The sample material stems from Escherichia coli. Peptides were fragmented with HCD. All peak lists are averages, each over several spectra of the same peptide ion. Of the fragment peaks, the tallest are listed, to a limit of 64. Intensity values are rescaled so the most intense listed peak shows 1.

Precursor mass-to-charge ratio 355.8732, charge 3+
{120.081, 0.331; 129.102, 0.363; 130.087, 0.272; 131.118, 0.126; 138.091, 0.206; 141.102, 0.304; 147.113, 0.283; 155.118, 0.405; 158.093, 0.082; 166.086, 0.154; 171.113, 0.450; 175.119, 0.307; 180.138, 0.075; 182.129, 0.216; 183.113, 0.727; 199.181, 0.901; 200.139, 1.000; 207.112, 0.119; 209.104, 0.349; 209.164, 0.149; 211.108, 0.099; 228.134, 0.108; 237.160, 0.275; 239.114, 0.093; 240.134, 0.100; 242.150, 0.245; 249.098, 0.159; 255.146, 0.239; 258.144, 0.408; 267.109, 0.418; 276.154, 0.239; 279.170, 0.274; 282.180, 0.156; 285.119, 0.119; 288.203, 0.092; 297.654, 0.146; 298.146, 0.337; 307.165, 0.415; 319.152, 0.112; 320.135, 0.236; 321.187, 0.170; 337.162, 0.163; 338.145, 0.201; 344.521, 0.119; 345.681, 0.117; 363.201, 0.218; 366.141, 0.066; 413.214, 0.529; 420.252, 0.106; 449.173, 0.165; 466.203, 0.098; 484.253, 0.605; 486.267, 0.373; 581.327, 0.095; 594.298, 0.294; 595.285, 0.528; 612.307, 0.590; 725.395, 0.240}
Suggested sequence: NLLIQAHEK
Confidence: 99%
Next best: n/a
Modifications: none | Intensity explained: 45%
Explained peaks:
- 200.139: a2
- 484.253: y4
- 612.307: y5
- 413.214: y3
- 595.285: y5-NH3
- 258.144: y2-H2O
- 129.102: y1-H2O
- 298.146: y5-NH3++
- 594.298: y5-H2O
- 147.113: y1
- 130.087: y1-NH3
- 725.395: y6
- 276.154: y2
- 320.135: internal AHE-H2O
- 363.201: y6++
- 338.145: internal AHE
- 337.162: internal QAH
- 297.654: y5-H2O++
- 207.112: y3++
- 228.134: b2
- 211.108: b2-NH3
- 466.203: internal QAHE